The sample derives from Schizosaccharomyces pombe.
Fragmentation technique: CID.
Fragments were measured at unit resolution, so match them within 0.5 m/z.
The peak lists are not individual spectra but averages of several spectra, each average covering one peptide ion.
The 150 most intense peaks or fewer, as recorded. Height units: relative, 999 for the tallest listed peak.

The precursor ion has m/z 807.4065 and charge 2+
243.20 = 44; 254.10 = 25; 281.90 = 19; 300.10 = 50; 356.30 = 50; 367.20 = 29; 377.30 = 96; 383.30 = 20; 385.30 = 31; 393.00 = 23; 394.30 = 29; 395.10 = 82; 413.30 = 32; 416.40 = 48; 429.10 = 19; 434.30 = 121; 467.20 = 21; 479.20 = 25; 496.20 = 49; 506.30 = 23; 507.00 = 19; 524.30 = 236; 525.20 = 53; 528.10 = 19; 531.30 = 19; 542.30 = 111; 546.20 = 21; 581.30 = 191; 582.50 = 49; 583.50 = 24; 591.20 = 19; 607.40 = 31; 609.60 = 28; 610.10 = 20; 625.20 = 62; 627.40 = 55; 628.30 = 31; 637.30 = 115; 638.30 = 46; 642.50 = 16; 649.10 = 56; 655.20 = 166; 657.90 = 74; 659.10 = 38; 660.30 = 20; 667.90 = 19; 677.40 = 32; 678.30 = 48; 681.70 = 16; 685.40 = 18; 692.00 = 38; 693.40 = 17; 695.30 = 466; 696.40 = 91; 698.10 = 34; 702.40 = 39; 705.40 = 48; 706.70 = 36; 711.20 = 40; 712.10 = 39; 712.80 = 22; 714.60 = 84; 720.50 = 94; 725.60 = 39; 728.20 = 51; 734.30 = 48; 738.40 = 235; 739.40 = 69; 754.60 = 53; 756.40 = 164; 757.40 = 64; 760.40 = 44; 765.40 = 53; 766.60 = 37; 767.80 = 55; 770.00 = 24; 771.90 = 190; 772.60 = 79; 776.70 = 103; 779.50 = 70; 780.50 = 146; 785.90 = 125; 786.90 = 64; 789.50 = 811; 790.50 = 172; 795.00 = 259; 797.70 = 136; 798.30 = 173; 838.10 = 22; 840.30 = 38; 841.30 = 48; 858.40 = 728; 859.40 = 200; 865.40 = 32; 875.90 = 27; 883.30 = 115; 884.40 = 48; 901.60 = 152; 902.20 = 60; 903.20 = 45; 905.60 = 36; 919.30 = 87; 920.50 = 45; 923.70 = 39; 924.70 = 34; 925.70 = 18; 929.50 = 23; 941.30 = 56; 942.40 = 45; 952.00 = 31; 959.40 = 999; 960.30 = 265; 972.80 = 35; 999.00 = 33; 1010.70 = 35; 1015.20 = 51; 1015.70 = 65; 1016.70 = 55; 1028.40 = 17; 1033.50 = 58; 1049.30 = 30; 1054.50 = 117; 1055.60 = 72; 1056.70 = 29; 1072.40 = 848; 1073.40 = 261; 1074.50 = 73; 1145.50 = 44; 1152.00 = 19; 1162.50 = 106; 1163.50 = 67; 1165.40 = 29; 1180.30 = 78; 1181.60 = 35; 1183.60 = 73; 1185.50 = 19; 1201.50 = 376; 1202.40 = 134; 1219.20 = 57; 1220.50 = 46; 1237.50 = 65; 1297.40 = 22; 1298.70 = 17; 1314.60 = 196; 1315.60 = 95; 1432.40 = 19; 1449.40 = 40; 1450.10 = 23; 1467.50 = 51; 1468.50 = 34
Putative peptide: EGILELTYNFGTEK
Confidence: near certain, 99%
Calculated monoisotopic mass: 1612.7985 Da
Intensity explained: 56%
Protein match: Lactoylglutathione lyase (glo1, Q09751)
Position in protein: 71-84
Taxon: Schizosaccharomyces pombe
Order not shown by the fragments: E1-G2, T12-K14
Explained peaks:
| m/z | ion |
|---|---|
| 377.30 | y3 |
| 434.30 | y4 |
| 581.30 | y5 |
| 695.30 | y6 |
| 858.40 | y7 |
| 959.40 | y8 |
| 1072.40 | y9 |
| 1201.50 | y10 |
| 1314.60 | y11 |
| 714.60 | y12^2+ |
| 300.10 | b3 |
| 413.30 | b4 |
| 542.30 | b5 |
| 655.20 | b6 |
| 756.40 | b7 |
| 919.30 | b8 |
| 1033.50 | b9 |
| 1237.50 | b11 |
| 678.30 | y6-NH3 |
| 841.30 | y7-NH3 |
| 1054.50 | y9-H2O |
| 1183.60 | y10-H2O |
| 395.10 | b4-H2O |
| 524.30 | b5-H2O |
| 637.30 | b6-H2O |
| 738.40 | b7-H2O |
| 1162.50 | b10-H2O |
| 1220.50 | b11-NH3 |
| 385.30 | a4 |
| 627.40 | a6 |
| 798.30 | prec-H2O^2+ |
| 525.20 | b5-H2O isotope |
| 638.30 | b6-H2O isotope |
| 696.40 | y6 isotope |
| 739.40 | b7-H2O isotope |
| 757.40 | b7 isotope |
| 859.40 | y7 isotope |
| 960.30 | y8 isotope |
| 1055.60 | y9-H2O isotope |
| 1073.40 | y9 isotope |
| 1202.40 | y10 isotope |
| 1315.60 | y11 isotope |